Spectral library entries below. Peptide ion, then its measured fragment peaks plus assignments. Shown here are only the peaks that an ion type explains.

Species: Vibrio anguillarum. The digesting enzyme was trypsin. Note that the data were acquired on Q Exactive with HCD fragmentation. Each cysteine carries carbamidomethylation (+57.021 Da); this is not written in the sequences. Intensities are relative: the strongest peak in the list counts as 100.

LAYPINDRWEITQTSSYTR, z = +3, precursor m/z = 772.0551
159.092	8	imm W
175.119	42	y1
183.149	64	PI-CO internal
185.128	100	b2
197.129	4	IT-H2O internal
211.144	16	PI internal
215.139	11	IT internal
228.134	9	IN internal
230.114	9	TQ internal
233.128	11	YP-CO internal
243.134	4	EI internal
259.140	4	y2-NH3
261.123	9	YP internal
276.167	5	y2
348.192	4	b3
422.204	3	y3-NH3
526.262	4	y4
613.296	12	y5
714.343	20	y6
842.400	7	y7
943.450	12	y8
983.986	10	y16 2+
Certainty: 99%

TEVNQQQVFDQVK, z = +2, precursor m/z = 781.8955
120.081	6	imm F
129.102	19	y1-H2O
130.086	10	y1-NH3
147.113	20	y1
203.103	52	a2
214.119	10	VN internal
228.134	5	QV internal
231.098	100	b2
243.109	12	NQ internal
244.093	9	DQ internal
246.181	12	y2
257.125	8	QQ internal
330.166	13	b3
342.177	7	VNQ internal
356.229	7	y3-H2O
357.213	10	y3-NH3
374.240	11	y3
391.161	11	FDQ internal
489.268	19	y4
490.230	5	QVFD internal
636.336	25	y5
735.404	15	y6
863.463	9	y7
974.497	6	y8-NH3
991.523	7	y8
1233.627	5	y10
Certainty: 99%